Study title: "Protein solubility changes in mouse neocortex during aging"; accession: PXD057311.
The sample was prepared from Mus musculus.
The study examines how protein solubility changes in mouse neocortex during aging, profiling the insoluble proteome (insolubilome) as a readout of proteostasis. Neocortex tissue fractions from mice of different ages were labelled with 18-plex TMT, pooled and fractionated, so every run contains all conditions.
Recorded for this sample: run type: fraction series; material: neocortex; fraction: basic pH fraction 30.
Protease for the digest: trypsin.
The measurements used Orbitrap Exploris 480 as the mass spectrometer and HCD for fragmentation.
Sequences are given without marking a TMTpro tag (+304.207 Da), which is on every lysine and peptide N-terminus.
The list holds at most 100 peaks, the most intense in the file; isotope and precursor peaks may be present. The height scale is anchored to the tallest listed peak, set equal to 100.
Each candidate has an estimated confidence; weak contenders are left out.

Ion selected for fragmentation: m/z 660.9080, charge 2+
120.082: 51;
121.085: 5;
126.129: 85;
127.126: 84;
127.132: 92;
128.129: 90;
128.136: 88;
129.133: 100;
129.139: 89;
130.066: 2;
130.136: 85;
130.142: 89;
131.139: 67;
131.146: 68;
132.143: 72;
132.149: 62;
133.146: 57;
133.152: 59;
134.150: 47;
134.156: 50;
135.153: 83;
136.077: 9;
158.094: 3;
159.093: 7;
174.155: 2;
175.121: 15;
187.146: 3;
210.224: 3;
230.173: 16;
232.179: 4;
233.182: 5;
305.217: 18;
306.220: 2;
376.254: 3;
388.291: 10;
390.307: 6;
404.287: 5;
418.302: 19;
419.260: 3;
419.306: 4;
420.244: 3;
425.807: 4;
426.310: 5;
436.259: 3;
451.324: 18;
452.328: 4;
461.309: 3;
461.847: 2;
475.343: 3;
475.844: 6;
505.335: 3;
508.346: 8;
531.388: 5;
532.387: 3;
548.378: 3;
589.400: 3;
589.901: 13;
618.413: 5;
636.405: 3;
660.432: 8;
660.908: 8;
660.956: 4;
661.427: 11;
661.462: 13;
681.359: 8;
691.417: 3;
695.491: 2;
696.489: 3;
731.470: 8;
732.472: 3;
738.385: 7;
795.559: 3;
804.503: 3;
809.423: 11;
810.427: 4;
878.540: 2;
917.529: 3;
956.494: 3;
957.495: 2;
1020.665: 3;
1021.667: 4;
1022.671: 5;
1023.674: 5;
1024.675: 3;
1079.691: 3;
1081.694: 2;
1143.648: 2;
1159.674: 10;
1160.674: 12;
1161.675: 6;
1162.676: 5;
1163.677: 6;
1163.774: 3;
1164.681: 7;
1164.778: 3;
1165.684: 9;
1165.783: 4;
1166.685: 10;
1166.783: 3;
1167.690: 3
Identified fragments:
126.13  tag reporter
127.13  tag reporter
127.13  tag reporter
128.13  tag reporter
128.14  tag reporter
129.13  tag reporter
129.14  tag reporter
130.14  tag reporter
130.14  tag reporter
131.14  tag reporter
131.15  tag reporter
132.14  tag reporter
132.15  tag reporter
133.15  tag reporter
133.15  tag reporter
134.15  tag reporter
134.16  tag reporter
135.15  tag reporter
158.09  y1-NH3
159.09  imm(W)
175.12  y1
305.22  cleaved tag
306.22  cleaved tag isotope
404.29  b1
505.34  b2
660.91  prec++
691.42  b3
804.50  b4
917.53  y7
Best match: VTWLQTIR
Estimated probability: 90%
Calculated monoisotopic mass: 1319.7886 Da | Precursor mass error: +9.7 ppm | Matched intensity: 77% | Bonds covered: 5 of 7 | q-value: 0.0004 | Protein match: Chaperone Ric-8A (Ric8a, Q3TIR3) | Location: 64-71 | Order not shown by the fragments: Q5-I7